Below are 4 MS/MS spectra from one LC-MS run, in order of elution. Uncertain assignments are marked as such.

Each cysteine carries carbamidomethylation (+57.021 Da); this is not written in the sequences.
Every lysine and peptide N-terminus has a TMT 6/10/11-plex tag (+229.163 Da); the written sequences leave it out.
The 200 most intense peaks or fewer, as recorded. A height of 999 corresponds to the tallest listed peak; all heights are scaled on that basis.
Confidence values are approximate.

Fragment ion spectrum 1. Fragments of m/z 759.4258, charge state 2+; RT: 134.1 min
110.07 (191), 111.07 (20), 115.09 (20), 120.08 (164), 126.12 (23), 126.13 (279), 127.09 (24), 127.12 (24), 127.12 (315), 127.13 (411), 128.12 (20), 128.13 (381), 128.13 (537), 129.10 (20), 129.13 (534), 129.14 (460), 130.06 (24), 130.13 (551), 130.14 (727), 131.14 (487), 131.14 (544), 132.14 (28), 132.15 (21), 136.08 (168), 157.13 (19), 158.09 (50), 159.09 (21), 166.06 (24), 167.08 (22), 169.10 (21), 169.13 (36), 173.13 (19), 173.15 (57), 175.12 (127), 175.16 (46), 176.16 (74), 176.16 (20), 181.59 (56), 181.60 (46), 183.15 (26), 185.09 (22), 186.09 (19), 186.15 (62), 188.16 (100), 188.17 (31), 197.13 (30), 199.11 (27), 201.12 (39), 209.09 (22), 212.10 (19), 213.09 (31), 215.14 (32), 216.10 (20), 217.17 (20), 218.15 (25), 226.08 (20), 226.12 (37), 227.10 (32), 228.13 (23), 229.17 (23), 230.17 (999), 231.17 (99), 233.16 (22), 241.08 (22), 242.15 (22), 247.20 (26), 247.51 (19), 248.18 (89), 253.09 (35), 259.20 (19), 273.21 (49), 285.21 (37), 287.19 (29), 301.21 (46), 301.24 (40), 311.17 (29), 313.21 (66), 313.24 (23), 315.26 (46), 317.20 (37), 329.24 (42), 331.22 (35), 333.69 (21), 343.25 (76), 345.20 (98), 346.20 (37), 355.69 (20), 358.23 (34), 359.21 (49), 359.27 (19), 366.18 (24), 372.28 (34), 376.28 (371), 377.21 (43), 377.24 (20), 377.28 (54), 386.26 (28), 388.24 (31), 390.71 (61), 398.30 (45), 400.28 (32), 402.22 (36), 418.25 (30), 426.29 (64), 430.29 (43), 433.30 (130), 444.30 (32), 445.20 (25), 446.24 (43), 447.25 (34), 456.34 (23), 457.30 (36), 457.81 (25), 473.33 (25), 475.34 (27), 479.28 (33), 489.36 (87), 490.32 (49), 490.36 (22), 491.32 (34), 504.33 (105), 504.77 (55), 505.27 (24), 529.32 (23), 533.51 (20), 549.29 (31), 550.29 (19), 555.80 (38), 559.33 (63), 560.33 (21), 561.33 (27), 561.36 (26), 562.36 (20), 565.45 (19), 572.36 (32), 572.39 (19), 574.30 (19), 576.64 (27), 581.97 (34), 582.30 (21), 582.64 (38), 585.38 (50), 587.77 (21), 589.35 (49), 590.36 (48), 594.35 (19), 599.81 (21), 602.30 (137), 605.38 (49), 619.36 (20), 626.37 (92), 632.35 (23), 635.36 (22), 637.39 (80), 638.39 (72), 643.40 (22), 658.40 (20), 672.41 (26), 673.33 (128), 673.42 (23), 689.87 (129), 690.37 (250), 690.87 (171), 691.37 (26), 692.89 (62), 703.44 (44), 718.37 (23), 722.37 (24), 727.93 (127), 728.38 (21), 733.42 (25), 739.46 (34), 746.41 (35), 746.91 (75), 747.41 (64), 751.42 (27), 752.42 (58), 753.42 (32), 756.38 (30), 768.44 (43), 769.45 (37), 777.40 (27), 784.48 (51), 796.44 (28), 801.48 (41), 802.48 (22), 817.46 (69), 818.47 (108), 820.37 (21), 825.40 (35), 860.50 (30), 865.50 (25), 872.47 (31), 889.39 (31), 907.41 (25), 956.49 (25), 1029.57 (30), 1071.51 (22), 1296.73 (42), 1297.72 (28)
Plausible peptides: {"M[Oxidation]LYLDFGGK": "favoured, 80%"}
Ion assignments:
| m/z | ion |
|---|---|
| 120.08 | immonium F |
| 126.12 | reporter ion |
| 126.13 | reporter ion |
| 127.12 | reporter ion |
| 127.12 | reporter ion |
| 127.13 | reporter ion |
| 128.12 | reporter ion |
| 128.13 | reporter ion |
| 128.13 | reporter ion |
| 129.13 | reporter ion |
| 129.14 | reporter ion |
| 130.13 | reporter ion |
| 130.14 | reporter ion |
| 131.14 | reporter ion |
| 131.14 | reporter ion |
| 132.14 | reporter ion isotope |
| 132.15 | reporter ion isotope |
| 136.08 | immonium Y |
| 230.17 | cleaved tag |
| 231.17 | cleaved tag isotope |
| 376.28 | y1 |
| 377.21 | b1 |
| 377.28 | y1 isotope |
| 426.29 | b2-CH4SO |
| 433.30 | y2 |
| 490.32 | y3 |
| 589.35 | b3-CH4SO |
| 637.39 | y4 |
| 752.42 | y5 |
| 753.42 | y5 isotope |
| 817.46 | b5-CH4SO |
| 865.50 | y6 |
Likely co-fragmented peptide: GEADAM[Oxidation]SLDGGFIYTAGK, 3+, precursor 759.72. Ions: y3 504.33, b4 602.30, y4 605.38, b5 673.33, y5 768.44, b6 820.37, b7 907.41

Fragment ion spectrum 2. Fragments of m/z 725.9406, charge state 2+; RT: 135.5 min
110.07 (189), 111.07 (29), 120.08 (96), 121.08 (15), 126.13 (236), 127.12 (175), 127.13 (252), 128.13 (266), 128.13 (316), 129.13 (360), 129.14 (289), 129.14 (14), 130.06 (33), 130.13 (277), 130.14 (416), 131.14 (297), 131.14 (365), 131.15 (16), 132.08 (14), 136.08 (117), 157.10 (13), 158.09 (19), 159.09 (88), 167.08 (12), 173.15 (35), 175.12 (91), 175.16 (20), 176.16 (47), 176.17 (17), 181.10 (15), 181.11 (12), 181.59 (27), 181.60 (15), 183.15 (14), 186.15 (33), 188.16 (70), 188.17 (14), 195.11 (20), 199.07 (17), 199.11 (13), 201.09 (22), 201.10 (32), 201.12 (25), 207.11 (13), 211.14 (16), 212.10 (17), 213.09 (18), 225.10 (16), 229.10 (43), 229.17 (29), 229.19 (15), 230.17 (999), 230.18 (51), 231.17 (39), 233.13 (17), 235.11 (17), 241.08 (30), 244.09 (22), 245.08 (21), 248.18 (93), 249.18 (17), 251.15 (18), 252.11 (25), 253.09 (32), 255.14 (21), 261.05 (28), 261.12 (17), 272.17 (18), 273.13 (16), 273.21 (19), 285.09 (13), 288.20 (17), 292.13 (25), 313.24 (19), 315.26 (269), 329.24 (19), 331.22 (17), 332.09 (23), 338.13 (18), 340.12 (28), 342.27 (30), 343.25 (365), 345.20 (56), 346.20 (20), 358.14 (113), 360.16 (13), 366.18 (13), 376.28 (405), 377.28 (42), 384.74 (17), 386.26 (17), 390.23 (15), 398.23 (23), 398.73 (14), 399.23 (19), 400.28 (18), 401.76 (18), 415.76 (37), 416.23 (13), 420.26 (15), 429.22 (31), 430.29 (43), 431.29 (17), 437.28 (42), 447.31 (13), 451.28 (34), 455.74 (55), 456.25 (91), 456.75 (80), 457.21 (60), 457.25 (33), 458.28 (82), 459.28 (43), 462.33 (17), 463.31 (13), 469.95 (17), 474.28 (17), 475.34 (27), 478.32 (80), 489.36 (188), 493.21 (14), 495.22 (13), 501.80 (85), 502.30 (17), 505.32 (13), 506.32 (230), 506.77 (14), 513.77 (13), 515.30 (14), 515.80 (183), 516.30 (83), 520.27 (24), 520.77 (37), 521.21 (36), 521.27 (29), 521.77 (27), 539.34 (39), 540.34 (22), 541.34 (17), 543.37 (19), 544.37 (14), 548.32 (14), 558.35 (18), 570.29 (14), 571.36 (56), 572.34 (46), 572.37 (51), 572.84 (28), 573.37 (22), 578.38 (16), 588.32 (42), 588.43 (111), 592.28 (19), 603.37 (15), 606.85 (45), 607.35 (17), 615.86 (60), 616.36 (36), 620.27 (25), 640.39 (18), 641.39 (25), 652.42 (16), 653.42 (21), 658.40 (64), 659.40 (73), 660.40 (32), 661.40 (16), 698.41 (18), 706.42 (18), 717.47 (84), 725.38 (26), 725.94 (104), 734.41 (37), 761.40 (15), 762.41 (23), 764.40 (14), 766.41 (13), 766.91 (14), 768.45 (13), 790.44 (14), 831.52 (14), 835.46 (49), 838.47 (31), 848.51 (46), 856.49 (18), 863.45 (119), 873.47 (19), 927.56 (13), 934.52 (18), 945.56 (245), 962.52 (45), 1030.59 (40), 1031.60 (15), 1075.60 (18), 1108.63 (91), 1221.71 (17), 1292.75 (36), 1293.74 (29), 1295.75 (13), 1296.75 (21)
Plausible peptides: {"IYNGGEVLK": "outside chance, 20%", "INYGGEVLK": "outside chance, 5%"}
Ion assignments, assuming the first:
| m/z | ion |
|---|---|
| 126.13 | reporter ion |
| 127.12 | reporter ion |
| 127.13 | reporter ion |
| 128.13 | reporter ion |
| 128.13 | reporter ion |
| 129.13 | reporter ion |
| 129.14 | reporter ion |
| 129.14 | reporter ion |
| 130.13 | reporter ion |
| 130.14 | reporter ion |
| 131.14 | reporter ion |
| 131.14 | reporter ion |
| 131.15 | reporter ion |
| 136.08 | immonium Y |
| 230.17 | cleaved tag |
| 231.17 | cleaved tag isotope |
| 244.09 | GGE internal |
| 315.26 | a1 |
| 343.25 | b1 |
| 376.28 | y1 |
| 377.28 | y1 isotope |
| 478.32 | a2 |
| 489.36 | y2 |
| 506.32 | b2 |
| 588.43 | y3 |
| 717.47 | y4 |
| 725.94 | p++ |
| 734.41 | b5 |
| 831.52 | y6 |
| 863.45 | b6 |
| 927.56 | y7-H2O |
| 934.52 | a7 |
| 945.56 | y7 |
| 962.52 | b7 |
| 1075.60 | b8 |
| 1108.63 | y8 |

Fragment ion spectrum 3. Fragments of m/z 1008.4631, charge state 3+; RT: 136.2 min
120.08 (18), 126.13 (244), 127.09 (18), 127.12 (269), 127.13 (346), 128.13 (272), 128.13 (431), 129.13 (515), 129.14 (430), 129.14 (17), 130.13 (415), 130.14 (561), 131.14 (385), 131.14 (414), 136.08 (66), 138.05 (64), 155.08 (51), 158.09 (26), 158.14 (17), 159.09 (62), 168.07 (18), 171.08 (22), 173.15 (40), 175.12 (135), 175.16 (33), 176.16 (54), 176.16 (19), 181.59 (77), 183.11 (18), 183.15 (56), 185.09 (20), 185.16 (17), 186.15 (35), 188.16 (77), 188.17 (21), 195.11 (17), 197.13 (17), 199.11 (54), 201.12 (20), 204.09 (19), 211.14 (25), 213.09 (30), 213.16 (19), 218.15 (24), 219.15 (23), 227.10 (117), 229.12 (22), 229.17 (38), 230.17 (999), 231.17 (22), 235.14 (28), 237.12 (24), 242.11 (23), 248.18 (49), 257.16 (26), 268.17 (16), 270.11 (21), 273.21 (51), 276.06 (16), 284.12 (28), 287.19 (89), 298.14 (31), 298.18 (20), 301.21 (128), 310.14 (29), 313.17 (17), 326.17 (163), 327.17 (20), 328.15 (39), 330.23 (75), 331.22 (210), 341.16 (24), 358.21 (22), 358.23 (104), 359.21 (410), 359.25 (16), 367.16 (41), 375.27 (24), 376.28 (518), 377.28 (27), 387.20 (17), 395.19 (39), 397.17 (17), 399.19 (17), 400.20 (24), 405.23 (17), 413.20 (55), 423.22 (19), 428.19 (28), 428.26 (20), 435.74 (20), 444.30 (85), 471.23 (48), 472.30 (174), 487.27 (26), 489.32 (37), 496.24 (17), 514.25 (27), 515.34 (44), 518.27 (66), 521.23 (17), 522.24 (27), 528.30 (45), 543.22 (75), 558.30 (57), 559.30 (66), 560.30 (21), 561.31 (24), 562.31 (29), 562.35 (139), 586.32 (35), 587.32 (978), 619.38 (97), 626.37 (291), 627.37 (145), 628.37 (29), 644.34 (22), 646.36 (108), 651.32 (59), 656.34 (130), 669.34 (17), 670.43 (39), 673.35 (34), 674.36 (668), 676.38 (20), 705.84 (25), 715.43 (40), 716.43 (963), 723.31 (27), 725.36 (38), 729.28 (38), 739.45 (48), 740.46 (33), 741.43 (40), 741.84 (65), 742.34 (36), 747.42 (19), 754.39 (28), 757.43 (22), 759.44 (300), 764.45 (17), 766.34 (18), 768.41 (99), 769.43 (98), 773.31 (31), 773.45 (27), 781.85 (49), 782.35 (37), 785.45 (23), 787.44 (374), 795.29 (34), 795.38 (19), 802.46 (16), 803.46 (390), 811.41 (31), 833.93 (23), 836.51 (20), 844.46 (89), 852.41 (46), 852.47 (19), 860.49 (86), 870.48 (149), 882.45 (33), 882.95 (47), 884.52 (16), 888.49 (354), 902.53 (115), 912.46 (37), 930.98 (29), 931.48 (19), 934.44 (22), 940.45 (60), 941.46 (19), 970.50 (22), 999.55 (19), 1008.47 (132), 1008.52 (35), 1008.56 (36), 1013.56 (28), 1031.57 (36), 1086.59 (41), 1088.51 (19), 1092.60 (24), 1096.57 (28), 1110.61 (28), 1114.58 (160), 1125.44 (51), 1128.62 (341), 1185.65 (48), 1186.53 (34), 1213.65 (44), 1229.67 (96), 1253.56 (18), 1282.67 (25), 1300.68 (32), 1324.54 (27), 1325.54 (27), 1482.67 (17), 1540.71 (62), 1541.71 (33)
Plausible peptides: no confident match
Part of the spectrum fits: ELDSITPEVSPGWK, 2+, precursor 1008.56. Ions: y1 376.28, b2 472.30, y2 562.35, b3 587.32, y3 619.38, b4 674.36, y4 716.43, b5 787.44, y5 803.46, b6 888.49, y6 902.53, y7 1031.57, b8 1114.58, y8 1128.62, b9 1213.65, y9 1229.67, b10 1300.68

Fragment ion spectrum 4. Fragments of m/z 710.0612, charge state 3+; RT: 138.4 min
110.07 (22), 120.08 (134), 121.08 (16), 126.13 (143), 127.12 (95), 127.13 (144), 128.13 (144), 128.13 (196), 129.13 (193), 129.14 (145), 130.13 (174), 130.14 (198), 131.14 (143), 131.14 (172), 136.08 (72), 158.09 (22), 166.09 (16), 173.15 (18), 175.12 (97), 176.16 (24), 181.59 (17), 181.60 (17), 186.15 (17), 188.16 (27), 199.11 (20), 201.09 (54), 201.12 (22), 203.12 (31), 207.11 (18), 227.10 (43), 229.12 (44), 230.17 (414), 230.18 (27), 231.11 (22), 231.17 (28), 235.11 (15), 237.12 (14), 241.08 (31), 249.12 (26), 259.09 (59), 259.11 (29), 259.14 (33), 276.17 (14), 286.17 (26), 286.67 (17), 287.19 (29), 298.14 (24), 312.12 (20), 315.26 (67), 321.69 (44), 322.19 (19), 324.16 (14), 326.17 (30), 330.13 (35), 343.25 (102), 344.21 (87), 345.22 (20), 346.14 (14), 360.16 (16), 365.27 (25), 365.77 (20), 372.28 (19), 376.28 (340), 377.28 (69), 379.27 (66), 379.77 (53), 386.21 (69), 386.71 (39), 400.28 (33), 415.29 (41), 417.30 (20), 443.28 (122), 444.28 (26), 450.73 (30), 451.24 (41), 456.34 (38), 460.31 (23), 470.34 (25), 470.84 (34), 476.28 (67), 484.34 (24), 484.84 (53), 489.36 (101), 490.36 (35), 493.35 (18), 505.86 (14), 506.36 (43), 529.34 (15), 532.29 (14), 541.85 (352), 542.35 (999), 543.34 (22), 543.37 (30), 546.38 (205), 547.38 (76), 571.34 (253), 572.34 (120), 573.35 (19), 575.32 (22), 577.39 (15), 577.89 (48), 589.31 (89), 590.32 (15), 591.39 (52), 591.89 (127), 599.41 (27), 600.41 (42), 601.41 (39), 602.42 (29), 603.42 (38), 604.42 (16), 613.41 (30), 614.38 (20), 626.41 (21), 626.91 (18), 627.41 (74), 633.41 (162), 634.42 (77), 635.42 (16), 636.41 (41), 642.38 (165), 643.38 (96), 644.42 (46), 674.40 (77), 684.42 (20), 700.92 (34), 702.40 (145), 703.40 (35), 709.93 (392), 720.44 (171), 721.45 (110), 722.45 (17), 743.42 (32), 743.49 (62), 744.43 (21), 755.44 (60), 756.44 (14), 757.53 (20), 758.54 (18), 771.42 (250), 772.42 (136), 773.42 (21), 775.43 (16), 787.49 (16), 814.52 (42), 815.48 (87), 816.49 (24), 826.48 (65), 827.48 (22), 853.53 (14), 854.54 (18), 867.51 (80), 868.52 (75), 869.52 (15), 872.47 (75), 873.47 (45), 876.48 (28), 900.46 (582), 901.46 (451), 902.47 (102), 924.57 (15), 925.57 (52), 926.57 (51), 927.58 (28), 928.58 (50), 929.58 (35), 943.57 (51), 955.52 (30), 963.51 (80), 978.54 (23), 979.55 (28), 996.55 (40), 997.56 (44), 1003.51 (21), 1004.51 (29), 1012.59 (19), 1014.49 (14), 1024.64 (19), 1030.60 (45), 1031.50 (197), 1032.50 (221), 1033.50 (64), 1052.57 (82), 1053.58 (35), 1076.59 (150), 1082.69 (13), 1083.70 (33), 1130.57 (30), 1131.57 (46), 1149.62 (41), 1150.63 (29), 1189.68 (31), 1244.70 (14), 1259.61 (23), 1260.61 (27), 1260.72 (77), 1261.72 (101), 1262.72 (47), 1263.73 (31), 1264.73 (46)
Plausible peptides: unassigned
Part of the spectrum fits: NVQAEEMVEFSSGLK, 3+, precursor 709.38. Ions: y1 376.28, b2 443.28, y2 489.36, y3 546.38, b3 571.34, y4 633.41, b4 642.38, y5 720.44, b5 771.42, y6 867.51, b6 900.46, y7 996.55, b7 1031.50, b8 1130.57, b9 1259.61

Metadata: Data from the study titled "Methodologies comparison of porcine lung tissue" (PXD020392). Sample origin: Sus scrofa domesticus. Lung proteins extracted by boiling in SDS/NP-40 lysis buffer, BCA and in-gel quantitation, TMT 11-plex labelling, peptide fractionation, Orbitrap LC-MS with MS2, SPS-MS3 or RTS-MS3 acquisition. Sample details: material: lung tissue; tmt mix: control and hydrogen sulfide inhalation lung samples; fraction: fraction 4. Protein cleavage by trypsin. Fragment spectra were generated by HCD and measured on Orbitrap Fusion Lumos.